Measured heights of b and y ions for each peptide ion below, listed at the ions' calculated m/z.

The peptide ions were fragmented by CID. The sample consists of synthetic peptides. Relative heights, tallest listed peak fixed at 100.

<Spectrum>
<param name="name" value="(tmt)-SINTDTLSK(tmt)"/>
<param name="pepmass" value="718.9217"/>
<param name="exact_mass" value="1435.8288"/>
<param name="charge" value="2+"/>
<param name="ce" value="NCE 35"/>
<mz>317.2022 376.2757 430.2863 447.2607 463.3078 544.3292 576.3918 645.3769 677.4395 760.4039 792.4664 861.4515 893.5141 974.5356 1007.5571 1061.5676 1120.6411</mz>
<int>18 15 13 2 27 16 13 9 100 94 17 13 18 18 34 12 17</int>
<assignment>"b1" "y1" "b2" "y6²⁺" "y2" "b3" "y3" "b4" "y4" "b5" "y5" "b6" "y6" "b7" "y7" "b8" "y8"</assignment>
</Spectrum>